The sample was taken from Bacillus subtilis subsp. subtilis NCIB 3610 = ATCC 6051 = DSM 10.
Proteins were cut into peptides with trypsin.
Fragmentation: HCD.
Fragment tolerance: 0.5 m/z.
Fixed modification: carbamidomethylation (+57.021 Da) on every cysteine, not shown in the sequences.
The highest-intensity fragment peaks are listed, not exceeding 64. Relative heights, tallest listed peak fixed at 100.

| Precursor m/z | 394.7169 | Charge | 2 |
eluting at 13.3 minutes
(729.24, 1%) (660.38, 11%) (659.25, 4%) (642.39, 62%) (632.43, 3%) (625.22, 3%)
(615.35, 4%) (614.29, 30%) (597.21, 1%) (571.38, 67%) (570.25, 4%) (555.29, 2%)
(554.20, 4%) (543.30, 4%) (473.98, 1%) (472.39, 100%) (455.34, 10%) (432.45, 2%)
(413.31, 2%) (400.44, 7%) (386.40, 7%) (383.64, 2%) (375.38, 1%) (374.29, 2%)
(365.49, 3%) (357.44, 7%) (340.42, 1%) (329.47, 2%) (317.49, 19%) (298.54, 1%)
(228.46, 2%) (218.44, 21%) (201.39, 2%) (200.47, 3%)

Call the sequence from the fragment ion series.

Precursor at m/z 394.7169 and 2+, hence neutral mass 787.419 Da.

y series read C-terminus first; origin at water plus a proton (19.018):
y2 218.44: +199.42 = a mass that would fit A + K/Q
y3 317.49: +99.05 = V
y(n) 632.43: +314.94 = a mass that would fit E + W
From the last y ion to the intact peptide (MH+): 156.00 = R

b ladder (N-terminus first), start = proton (1.007):
b(n) 357.44: +356.43 = unidentified residues
b(n) 472.39: +114.95 = D
b(n) 571.38: +98.99 = V
b(n) 642.39: +71.01 = A
Gap between the last b ion and the whole peptide (MH+, less water): 128.03 = K/Q

Joining the ladders at b 357.44 and y 632.43: 200.44 = a mass that would fit A + E, or L/I + S, or T + V

These singly charged ions give only part of the sequence: R[200.44 Da]DVA(K/Q).

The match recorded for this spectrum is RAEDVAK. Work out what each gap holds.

Gap 200.44 -> AE (200.080)
The peptide's calculated mass is 787.419 Da.

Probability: 99%
Fragment matches: 218.44 = y2, 317.49 = y3, 357.44 = b3, 455.34 = b4-NH3, 472.39 = b4, 571.38 = b5, 632.43 = y6, 642.39 = b6